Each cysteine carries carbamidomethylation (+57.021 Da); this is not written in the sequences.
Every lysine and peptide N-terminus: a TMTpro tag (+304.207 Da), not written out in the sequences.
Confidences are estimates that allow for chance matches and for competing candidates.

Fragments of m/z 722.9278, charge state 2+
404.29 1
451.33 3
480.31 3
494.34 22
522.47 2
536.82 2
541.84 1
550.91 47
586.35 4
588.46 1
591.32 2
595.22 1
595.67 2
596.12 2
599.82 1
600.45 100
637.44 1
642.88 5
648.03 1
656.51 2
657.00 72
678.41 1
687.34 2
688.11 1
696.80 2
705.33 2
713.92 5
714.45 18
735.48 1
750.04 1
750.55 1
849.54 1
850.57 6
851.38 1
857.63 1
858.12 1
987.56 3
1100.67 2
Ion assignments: 494.34 (b6++); 550.91 (b7++); 600.45 (b8++); 657.00 (b9++); 713.92 (precursor-H2O++); 850.57 (b5+); 851.38 (b5+ M+1); 987.56 (b6+)
Likeliest peptide: VIAFDHLVLN
Estimated confidence: 0.99
Chemical formula: C62[13C]7H110N14[15N]2O17
Mass error: +0.0 ppm
Taxon: Streptomyces formicae
Observed mass: 1443.841 Da
Order not shown by the fragments: V1-D5

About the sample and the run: Sample: Streptomyces formicae. Conditions of this sample: material: whole-cell biomass; medium: SFM agar; time: 5 days growth. Protease for the digest: trypsin. Peptides were fragmented with CID and the spectra were recorded on Orbitrap Eclipse. Expect fragment mass errors of up to 0.5 m/z.